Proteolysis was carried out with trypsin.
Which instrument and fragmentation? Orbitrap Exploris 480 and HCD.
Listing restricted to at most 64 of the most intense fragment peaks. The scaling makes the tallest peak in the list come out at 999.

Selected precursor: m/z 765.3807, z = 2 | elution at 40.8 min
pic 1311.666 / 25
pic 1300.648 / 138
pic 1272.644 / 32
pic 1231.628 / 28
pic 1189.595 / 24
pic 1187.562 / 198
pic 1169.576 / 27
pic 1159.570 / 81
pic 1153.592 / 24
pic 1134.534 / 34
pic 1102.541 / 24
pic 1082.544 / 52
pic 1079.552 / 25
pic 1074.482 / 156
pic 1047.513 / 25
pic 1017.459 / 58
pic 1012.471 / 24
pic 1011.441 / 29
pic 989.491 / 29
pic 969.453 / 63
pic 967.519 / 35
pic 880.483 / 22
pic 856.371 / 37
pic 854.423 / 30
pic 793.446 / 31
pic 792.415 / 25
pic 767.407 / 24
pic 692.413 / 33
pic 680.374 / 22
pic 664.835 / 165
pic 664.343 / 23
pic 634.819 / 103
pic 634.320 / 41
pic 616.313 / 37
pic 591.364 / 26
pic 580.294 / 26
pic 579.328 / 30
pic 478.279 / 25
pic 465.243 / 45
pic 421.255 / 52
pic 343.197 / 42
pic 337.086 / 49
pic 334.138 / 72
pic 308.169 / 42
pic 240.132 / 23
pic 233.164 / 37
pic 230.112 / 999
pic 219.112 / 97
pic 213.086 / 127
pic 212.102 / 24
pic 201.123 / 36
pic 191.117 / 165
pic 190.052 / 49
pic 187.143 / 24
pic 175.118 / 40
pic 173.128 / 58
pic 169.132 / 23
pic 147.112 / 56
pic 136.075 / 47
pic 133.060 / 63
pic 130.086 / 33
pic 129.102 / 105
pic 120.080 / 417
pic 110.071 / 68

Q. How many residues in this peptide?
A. Peptide length = 15 residues.

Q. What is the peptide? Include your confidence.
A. FADSSTTGLHGIIPN
Confidence: 0.99

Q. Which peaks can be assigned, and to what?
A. 133.060 = y1, 230.112 = y2, 343.197 = y3, 219.112 = b2, 334.138 = b3, 1017.459 = b10, 1074.482 = b11, 1187.562 = b12, 1300.648 = b13, 212.102 = y2-H2O, 213.086 = y2-NH3, 191.117 = a2, 1159.570 = a12, 1272.644 = a13, 308.169 = int(GLH), 421.255 = int(LHGI), 110.071 = immonium H, 120.080 = immonium F

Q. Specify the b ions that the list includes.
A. b2, b3, b10, b11, b12 and b13.

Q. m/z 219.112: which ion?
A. Peak at m/z 219.112, assigned b2: the first 2 residues (FA), charge 1+.

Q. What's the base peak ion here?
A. What appears at m/z 230.112 is y2, namely the last 2 residues (PN), charge 1+.

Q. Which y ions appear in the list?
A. y1, y2 and y3.